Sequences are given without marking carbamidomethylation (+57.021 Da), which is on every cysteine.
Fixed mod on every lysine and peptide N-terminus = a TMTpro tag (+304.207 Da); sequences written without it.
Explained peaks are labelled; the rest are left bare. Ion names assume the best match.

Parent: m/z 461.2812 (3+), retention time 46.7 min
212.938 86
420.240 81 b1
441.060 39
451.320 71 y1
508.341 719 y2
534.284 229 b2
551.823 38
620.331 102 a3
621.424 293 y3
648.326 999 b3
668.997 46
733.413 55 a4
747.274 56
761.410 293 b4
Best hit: DNNLLGK, confident
PTMs: only the fixed ones | Error: -0.3 ppm | Bonds covered: 6 of 6 | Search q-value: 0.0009

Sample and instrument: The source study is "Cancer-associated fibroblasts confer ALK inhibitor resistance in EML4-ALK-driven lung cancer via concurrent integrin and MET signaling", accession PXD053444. Taxon: Homo sapiens. Enzyme used for proteolysis: trypsin. Data acquired on Q Exactive.